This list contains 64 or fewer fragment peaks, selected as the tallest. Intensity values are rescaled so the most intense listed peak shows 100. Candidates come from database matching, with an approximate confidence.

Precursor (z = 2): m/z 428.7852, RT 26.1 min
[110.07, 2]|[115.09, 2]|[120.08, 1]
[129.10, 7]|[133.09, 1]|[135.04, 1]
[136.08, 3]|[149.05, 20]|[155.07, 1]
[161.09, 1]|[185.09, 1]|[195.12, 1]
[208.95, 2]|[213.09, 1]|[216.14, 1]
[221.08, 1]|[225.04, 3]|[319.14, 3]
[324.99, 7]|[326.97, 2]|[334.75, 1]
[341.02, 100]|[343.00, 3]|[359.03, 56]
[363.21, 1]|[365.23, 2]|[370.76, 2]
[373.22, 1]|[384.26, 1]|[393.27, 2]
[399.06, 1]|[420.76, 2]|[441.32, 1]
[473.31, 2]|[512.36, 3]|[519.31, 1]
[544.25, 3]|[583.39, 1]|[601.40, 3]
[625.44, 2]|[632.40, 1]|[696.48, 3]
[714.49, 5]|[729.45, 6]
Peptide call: AALKKALAA
Reliability: high, 90%
Modified residues: none
Monoisotopic mass: 855.5542 Da
Precursor mass error: +1.9 ppm
Fragment matches: [(115.09, "a2+"), (161.09, "y2+"), (384.26, "b4+"), (393.27, "y8++"), (473.31, "y5+"), (512.36, "b5+"), (583.39, "b6+"), (601.40, "y6+"), (696.48, "b7+"), (714.49, "y7+")]

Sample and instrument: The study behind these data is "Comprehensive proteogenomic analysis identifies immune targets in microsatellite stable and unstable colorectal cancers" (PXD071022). Source organism: Homo sapiens. Experimental condition: material: primary tumor tissue (colon); clinical group: colorectal signet ring cell carcinoma; extract: HLA class I peptides (W6/32 immunoprecipitation). Prep note: protease digestion skipped. These spectra were measured on Orbitrap Ascend.